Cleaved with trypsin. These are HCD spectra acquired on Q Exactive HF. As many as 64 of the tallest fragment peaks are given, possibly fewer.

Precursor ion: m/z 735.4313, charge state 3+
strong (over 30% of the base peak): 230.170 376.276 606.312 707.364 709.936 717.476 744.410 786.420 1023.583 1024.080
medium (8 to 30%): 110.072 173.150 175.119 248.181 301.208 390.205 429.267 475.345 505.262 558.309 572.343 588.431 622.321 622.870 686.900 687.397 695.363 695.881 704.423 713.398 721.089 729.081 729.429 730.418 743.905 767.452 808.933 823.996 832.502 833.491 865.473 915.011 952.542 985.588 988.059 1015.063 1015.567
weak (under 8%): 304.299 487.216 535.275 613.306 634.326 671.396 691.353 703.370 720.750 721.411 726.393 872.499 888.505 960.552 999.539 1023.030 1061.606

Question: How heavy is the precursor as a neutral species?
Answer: From (m/z − 1.00728) × 3 we get 2203.272 Da.

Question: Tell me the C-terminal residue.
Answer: Lysine, symbol K.

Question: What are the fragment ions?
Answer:
  376.276 y1
  475.345 y2
  588.431 y3
  717.476 y4
  832.502 y5
  960.552 y6
  1061.606 y7
  709.936 y8^2
  767.452 y9^2
  823.996 y10^2
  888.505 y11^2
  952.542 y12^2
  301.208 b1
  429.267 b2
  558.309 b3
  671.396 b4
  786.420 b5
  572.343 b6^2
  622.870 b7^2
  686.900 b8^2
  744.410 b9^2
  808.933 b10^2
  865.473 b11^2
  915.011 b12^2
  729.429 precursor-H2O^3
  230.170 whole tag
  687.397 b8^2 13C

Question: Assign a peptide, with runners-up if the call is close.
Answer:
1) (+229.16)-AQELDK(+229.16)TQDELVK(+229.16) 0.99